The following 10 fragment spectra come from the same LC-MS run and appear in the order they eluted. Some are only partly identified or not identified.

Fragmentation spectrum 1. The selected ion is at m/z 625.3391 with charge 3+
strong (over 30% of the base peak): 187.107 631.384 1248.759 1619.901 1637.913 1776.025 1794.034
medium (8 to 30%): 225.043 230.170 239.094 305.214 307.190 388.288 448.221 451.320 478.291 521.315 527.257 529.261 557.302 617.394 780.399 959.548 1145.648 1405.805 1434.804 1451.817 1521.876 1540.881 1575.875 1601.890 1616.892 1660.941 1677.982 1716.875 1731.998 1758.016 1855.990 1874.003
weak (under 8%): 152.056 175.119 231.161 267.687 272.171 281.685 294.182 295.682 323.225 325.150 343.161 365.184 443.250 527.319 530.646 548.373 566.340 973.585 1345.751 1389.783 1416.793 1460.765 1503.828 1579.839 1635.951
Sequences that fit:
1. [TMTpro]-RTS[Phospho]PSK[TMTpro]PSSAPA (0.95)
Elemental formula: C65[13C]14H135N18[15N]4O27P
Precursor error: -0.1 ppm
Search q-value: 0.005
Precursor neutral mass: 1872.995 Da
Peptide ends: one end was not made by the enzyme
Identified fragments: 187.11 -> y2 | 529.26 -> y6 | 1145.65 -> y9 | 231.16 -> b1++ | 281.69 -> b2++ | 365.18 -> b3++ | 1345.75 -> b6 | 631.38 -> b3-H3PO4 | 448.22 -> b5-H2O++ | 1874.00 -> parent | 343.16 -> int(PSSA) | 617.39 -> int(PSK[TMTpro]) | 305.21 -> intact tag

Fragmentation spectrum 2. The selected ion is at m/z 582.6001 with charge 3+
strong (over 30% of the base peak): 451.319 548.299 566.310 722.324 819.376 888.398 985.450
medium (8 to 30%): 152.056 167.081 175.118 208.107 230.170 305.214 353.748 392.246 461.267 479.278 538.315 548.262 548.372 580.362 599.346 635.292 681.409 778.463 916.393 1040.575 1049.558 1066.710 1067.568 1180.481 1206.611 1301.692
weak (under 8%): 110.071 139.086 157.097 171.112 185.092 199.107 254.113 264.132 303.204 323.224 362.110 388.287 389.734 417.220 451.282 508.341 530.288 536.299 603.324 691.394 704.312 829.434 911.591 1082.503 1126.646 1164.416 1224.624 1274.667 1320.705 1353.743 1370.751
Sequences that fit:
1. [TMTpro]-SSSPPS[Phospho]PSSMNQR (0.99)
Elemental formula: C61[13C]7H114N19[15N]2O28PS
Precursor error: +0.5 ppm
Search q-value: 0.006
Precursor neutral mass: 1744.778 Da
Peptide ends: one end was not made by the enzyme
Identified fragments: 175.12 -> y1 | 417.22 -> y3 | 548.26 -> y4 | 635.29 -> y5 | 722.32 -> y6 | 819.38 -> y7 | 1180.48 -> y10 | 392.25 -> b1 | 479.28 -> b2 | 566.31 -> b3 | 704.31 -> y6-H2O | 888.40 -> y8-H3PO4 | 985.45 -> y9-H3PO4 | 1082.50 -> y10-H3PO4 | 461.27 -> b2-H2O | 548.30 -> b3-H2O | 829.43 -> b6-H3PO4 | 451.28 -> a2 | 538.32 -> a3 | 157.10 -> int(SP-CO) | 167.08 -> int(SP-H2O) | 185.09 -> int(SP) | 362.11 -> int(PPS[Phospho]) | 305.21 -> intact tag

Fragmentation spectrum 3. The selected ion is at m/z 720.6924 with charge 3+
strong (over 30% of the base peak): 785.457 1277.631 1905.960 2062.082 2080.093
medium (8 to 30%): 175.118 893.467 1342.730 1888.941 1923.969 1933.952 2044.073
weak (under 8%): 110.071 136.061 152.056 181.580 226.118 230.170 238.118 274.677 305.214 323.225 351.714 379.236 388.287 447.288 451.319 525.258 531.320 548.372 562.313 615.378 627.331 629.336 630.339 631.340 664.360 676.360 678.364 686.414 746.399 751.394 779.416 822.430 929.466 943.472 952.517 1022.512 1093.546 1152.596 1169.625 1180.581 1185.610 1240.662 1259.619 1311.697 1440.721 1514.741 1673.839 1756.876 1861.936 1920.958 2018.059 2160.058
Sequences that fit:
1. [TMTpro]-SRPGT[Phospho]PSAEAASTSSTLR (0.98)
Elemental formula: C79[13C]7H148N25[15N]2O35P
Precursor error: +0.4 ppm
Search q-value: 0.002
Precursor neutral mass: 2159.055 Da
Peptide ends: one end was not made by the enzyme
Identified fragments: 175.12 -> y1 | 664.36 -> y6 | 751.39 -> y7 | 822.43 -> y8 | 893.47 -> y9 | 1022.51 -> y10 | 1093.55 -> y11 | 1180.58 -> y12 | 1277.63 -> y13 | 274.68 -> b2++ | 351.71 -> b4++ | 1259.62 -> y13-H2O | 1514.74 -> y16-H3PO4 | 531.32 -> b2-NH3 | 785.46 -> b5-H3PO4 | 525.26 -> b7-H2O++ | 1169.63 -> b9-H3PO4 | 1240.66 -> b10-H3PO4 | 1311.70 -> b11-H3PO4 | 1673.84 -> b15-H3PO4 | 2160.06 -> parent | 305.21 -> intact tag

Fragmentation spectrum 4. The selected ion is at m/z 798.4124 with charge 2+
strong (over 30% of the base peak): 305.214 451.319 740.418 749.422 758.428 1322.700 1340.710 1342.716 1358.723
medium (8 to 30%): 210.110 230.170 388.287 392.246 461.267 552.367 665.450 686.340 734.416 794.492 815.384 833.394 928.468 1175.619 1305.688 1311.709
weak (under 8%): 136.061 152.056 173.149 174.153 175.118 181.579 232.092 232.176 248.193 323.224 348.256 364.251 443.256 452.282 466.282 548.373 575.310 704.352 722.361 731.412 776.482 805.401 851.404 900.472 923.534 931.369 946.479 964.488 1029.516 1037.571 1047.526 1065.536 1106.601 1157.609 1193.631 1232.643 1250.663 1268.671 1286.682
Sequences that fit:
1. [TMTpro]-SS[Phospho]NEELTK[TMTpro] (0.99)
Elemental formula: C52[13C]14H113N12[15N]4O26P
Precursor error: +0.1 ppm
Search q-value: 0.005
Precursor neutral mass: 1594.810 Da
Peptide ends: one end was not made by the enzyme
Identified fragments: 451.32 -> y1 | 552.37 -> y2 | 665.45 -> y3 | 794.49 -> y4 | 923.53 -> y5 | 1037.57 -> y6 | 392.25 -> b1 | 931.37 -> b5 | 776.48 -> y4-H2O | 1106.60 -> y7-H3PO4 | 461.27 -> b2-H3PO4 | 575.31 -> b3-H3PO4 | 704.35 -> b4-H3PO4 | 833.39 -> b5-H3PO4 | 946.48 -> b6-H3PO4 | 1047.53 -> b7-H3PO4 | 364.25 -> a1 | 749.42 -> parent-H3PO4++ | 305.21 -> intact tag

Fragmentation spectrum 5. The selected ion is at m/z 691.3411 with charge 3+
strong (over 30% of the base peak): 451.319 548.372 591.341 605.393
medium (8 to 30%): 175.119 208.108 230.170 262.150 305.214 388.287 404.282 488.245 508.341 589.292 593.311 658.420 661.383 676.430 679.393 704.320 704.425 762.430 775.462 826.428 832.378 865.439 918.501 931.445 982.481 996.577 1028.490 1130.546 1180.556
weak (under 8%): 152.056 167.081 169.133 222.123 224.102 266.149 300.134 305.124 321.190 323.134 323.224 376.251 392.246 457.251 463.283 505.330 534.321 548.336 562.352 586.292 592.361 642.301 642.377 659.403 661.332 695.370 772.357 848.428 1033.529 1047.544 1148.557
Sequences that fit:
1. [TMTpro]-VTSSM[Oxidation]SS[Phospho]PSMQPK[TMTpro] at M+1 (0.70)
2. [TMTpro]-VTSSM[Oxidation]S[Phospho]SPSMQPK[TMTpro] at M+1 (0.15)
3. [TMTpro]-VTSSM[Oxidation]SSPS[Phospho]MQPK[TMTpro] at M+1 (0.10)
The site of the modification is ambiguous.
Precursor neutral mass: 2071.001 Da (M+1 peak)
Identified fragments (first sequence): 451.32 -> y1 | 548.37 -> y2 | 676.43 -> y3 | 404.28 -> b1 | 505.33 -> b2 | 592.36 -> b3 | 679.39 -> b4 | 826.43 -> b5 | 658.42 -> y3-H2O | 659.40 -> y3-NH3 | 661.38 -> b4-H2O | 762.43 -> b5-CH4SO | 982.48 -> b7-H3PO4 | 305.21 -> intact tag

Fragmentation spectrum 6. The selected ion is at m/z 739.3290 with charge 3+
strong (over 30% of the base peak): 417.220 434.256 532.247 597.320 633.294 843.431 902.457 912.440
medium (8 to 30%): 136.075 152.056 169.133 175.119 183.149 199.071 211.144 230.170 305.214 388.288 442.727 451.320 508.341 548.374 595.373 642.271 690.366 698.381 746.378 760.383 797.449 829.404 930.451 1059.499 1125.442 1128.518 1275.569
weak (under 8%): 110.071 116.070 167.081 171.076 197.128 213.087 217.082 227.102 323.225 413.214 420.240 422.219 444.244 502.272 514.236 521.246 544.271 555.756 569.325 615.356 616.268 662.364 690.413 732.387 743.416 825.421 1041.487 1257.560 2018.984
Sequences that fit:
1. [TMTpro]-DYDDIDDDDPFNPQAR at M+1 (0.40)
Precursor neutral mass: 2214.965 Da (M+1 peak)
Identified fragments: 175.12 -> y1 | 732.39 -> y6 | 1059.50 -> y9 | 420.24 -> b1 | 1041.49 -> b6 | 521.25 -> y9-H2O++ | 136.08 -> Imm-Y

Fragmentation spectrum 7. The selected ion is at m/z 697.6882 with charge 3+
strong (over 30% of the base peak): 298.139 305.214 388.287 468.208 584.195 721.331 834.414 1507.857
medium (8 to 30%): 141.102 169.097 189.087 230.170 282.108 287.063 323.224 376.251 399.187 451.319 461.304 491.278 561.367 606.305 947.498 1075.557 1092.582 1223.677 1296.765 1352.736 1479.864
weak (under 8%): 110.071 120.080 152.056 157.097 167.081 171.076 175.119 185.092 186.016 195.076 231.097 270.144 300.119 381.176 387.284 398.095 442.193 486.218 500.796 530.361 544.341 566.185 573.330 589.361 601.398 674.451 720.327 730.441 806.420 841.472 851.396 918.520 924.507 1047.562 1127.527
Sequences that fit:
1. [TMTpro]-ADDDIIQK[TMTpro]PAET[Phospho]S (0.65)
2. [TMTpro]-ADDDIIQK[TMTpro]PAETS[Phospho] (0.35)
The site of the modification is ambiguous.
Precursor neutral mass: 2090.043 Da
Identified fragments (first sequence): 287.06 -> y2 | 584.20 -> y5 | 376.25 -> b1 | 491.28 -> b2 | 606.31 -> b3 | 721.33 -> b4 | 834.41 -> b5 | 947.50 -> b6 | 1075.56 -> b7 | 1507.86 -> b8 | 189.09 -> y2-H3PO4 | 398.10 -> y3-H2O | 486.22 -> y5-H3PO4 | 566.19 -> y5-H2O | 918.52 -> y6-H3PO4 | 1127.53 -> y7-NH3 | 806.42 -> a5 | 1047.56 -> a7 | 1479.86 -> a8 | 141.10 -> int(PA-CO) | 169.10 -> int(PA) | 298.14 -> int(PAE) | 530.36 -> int(K[TMTpro]P) | 561.37 -> int(QK[TMTpro]) | 601.40 -> int(K[TMTpro]PA) | 674.45 -> int(IQK[TMTpro]) | 730.44 -> int(K[TMTpro]PAE) | 305.21 -> intact tag

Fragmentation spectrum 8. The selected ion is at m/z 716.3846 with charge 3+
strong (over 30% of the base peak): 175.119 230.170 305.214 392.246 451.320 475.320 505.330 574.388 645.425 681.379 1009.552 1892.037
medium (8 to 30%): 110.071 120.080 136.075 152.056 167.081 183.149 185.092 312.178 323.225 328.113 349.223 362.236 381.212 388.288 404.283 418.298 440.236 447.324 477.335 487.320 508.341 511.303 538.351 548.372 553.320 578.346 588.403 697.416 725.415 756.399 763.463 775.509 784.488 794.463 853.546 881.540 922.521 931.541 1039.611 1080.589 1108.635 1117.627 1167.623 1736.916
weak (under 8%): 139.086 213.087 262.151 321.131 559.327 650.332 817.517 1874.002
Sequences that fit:
1. [TMTpro]-SIPIS[Phospho]PSASQIQIQHR at M+1 (0.99)
Elemental formula: C84[13C]7H154N25[15N]2O30P
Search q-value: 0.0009
Precursor neutral mass: 2146.132 Da (M+1 peak)
Identified fragments: 175.12 -> y1 | 312.18 -> y2 | 440.24 -> y3 | 553.32 -> y4 | 681.38 -> y5 | 794.46 -> y6 | 922.52 -> y7 | 1009.55 -> y8 | 1080.59 -> y9 | 1167.62 -> y10 | 392.25 -> b1 | 505.33 -> b2 | 487.32 -> b2-H2O | 784.49 -> b5-H3PO4 | 881.54 -> b6-H3PO4 | 1039.61 -> b8-H3PO4 | 477.34 -> a2 | 574.39 -> a3 | 167.08 -> int(PS-H2O) | 185.09 -> int(PS) | 110.07 -> Imm-H | 305.21 -> intact tag

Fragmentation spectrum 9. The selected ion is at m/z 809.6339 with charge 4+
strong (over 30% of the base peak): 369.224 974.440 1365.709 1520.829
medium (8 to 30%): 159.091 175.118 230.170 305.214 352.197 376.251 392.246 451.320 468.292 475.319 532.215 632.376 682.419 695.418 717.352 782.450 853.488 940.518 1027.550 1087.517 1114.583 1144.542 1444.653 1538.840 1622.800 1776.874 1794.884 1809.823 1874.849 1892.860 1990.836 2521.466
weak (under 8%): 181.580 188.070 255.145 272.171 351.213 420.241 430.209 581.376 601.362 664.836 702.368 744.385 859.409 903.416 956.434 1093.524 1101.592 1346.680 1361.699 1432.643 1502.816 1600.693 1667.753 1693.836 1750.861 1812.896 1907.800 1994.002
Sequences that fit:
1. [TMTpro]-AVSS[Phospho]PPTS[Phospho]PRPGS[Phospho]AATISSSASNIVPPR (0.50)
2. [TMTpro]-AVS[Phospho]S[Phospho]PPTSPRPGS[Phospho]AATISSSASNIVPPR (0.25)
3. [TMTpro]-AVS[Phospho]SPPTS[Phospho]PRPGS[Phospho]AATISSSASNIVPPR (0.10)
4. [TMTpro]-AVSS[Phospho]PPT[Phospho]SPRPGS[Phospho]AATISSSASNIVPPR (0.05)
The site of the modification is ambiguous.
Precursor neutral mass: 3234.506 Da
Identified fragments (first sequence): 175.12 -> y1 | 272.17 -> y2 | 369.22 -> y3 | 468.29 -> y4 | 581.38 -> y5 | 695.42 -> y6 | 782.45 -> y7 | 853.49 -> y8 | 940.52 -> y9 | 1027.55 -> y10 | 1114.58 -> y11 | 376.25 -> b1 | 475.32 -> b2 | 1444.65 -> b10 | 1907.80 -> b15 | 255.15 -> y2-NH3 | 351.21 -> y3-H2O | 352.20 -> y3-NH3 | 1093.52 -> b8-H3PO4 | 1346.68 -> b10-H3PO4 | 1667.75 -> b13-H3PO4 | 1809.82 -> b15-H3PO4 | 1990.84 -> b16-H2O | 305.21 -> intact tag

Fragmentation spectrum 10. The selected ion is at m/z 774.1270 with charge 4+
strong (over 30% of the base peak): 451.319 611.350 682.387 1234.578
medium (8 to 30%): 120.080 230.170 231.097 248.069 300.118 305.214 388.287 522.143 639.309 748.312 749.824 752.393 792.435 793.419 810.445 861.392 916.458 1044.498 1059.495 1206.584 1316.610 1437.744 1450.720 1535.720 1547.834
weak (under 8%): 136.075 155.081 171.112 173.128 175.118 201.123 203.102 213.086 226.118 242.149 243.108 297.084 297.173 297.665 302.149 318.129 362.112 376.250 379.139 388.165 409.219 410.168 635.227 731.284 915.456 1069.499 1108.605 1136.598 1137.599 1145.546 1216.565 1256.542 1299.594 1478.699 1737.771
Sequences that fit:
1. [TMTpro]-SRSVDS[Phospho]AFPFGLQGNTEYLTEFSR at M+1 (0.35)
2. [TMTpro]-SRS[Phospho]VDSAFPFGLQGNTEYLTEFSR at M+1 (0.30)
3. [TMTpro]-S[Phospho]RSVDSAFPFGLQGNTEYLTEFSR at M+1 (0.20)
The site of the modification is ambiguous.
Precursor neutral mass: 3092.479 Da (M+1 peak)
Identified fragments (first sequence): 175.12 -> y1 | 409.22 -> y3 | 639.31 -> y5 | 752.39 -> y6 | 915.46 -> y7 | 1044.50 -> y8 | 1145.55 -> y9 | 1316.61 -> y11 | 1234.58 -> b8 | 1478.70 -> b10 | 1535.72 -> b11 | 1299.59 -> y11-NH3 | 1069.50 -> b7-H2O | 1136.60 -> b8-H3PO4 | 1216.57 -> b8-H2O | 1437.74 -> b11-H3PO4 | 1206.58 -> a8 | 302.15 -> int(PFG) | 120.08 -> Imm-F | 136.08 -> Imm-Y | 305.21 -> intact tag | 916.46 -> y7 13C | 1137.60 -> b8-H3PO4 13C

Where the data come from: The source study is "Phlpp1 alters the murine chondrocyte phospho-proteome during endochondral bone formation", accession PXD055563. Sampled organism(s): Mus musculus. Recorded for this sample: material: chondrocytes; extract: phosphopeptide enriched (Fe-NTA); fraction: 12. Proteolysis: trypsin. The peptides were measured on Orbitrap Fusion Lumos.